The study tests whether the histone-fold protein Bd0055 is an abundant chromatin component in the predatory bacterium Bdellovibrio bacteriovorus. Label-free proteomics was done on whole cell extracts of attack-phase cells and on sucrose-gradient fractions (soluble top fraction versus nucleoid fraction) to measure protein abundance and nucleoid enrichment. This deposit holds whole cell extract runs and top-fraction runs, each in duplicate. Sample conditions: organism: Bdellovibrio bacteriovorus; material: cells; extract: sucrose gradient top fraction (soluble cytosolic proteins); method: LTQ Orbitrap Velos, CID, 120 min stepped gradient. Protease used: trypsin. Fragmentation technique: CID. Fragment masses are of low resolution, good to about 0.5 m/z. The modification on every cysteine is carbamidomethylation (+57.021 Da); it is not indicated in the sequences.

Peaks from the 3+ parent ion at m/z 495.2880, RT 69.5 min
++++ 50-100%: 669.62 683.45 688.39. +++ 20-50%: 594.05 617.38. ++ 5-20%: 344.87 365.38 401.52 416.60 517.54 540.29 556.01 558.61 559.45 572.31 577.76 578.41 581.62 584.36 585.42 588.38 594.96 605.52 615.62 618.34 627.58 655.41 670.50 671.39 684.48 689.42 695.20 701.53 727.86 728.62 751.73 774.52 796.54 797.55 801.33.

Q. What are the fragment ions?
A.
b12 2+: 669.62
b6: 683.45
y6: 688.39
y5: 617.38
b11 2+: 605.52
b7: 796.54
b5: 584.36
b6 isotope: 684.48
y6 2+: 344.87
y6 isotope: 689.42
y7 2+: 401.52
b5 isotope: 585.42
y5 isotope: 618.34
b7 isotope: 797.55

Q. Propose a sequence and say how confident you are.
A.
1. KVQVEVLADQVQK (confidence 99%)

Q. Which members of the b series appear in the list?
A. b5, b6, b7, b11 and b12.